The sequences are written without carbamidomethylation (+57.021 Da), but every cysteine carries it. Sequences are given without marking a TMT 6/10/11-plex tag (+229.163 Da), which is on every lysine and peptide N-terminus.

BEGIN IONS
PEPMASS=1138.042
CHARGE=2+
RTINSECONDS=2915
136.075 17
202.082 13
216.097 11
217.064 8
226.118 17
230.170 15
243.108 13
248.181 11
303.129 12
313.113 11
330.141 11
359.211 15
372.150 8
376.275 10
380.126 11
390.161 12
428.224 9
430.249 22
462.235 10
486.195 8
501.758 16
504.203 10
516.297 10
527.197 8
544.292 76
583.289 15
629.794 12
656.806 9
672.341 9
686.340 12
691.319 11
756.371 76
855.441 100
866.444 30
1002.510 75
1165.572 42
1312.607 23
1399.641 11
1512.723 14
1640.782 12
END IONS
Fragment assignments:
| m/z | ion |
|---|---|
| 136.075 | immonium Y |
| 202.082 | NS internal |
| 216.097 | SGA internal |
| 230.170 | intact tag |
| 243.108 | QN internal |
| 303.129 | SSGA internal |
| 330.141 | QNS internal |
| 359.211 | b1+ |
| 430.249 | b2+ |
| 516.297 | a3+ |
| 544.292 | b3+ |
| 756.371 | b5+ |
| 855.441 | b6+ |
| 1002.510 | b7+ |
| 1165.572 | b8+ |
| 1312.607 | b9+ |
| 1399.641 | b10+ |
| 1512.723 | b11+ |
| 1640.782 | b12+ |
Potential peptides:
  EANPDVFYM(ox)SLQNSSSGAL | confident
Chemical formula: C95[13C]4H152N23[15N]O35S | Theoretical neutral mass: 2274.0677 Da | Share of listed intensity explained: 70% | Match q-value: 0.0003 | Source protein: Branched-chain amino acid ABC transporter substrate-binding protein (DQK91_04950, A0A6P1ZNW6) | Position in protein: 217-235 | Species: Oceanidesulfovibrio marinus | Precursor neutral mass: 2274.069 Da | Specificity: one end was not made by the enzyme | Order taken from the database: P4-D5, N13-L19

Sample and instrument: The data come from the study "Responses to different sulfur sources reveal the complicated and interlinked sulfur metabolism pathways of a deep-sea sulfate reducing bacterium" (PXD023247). Source organism: Oceanidesulfovibrio marinus. The proteins were cleaved with trypsin. Recorded with HCD fragmentation (instrument: Q Exactive Plus).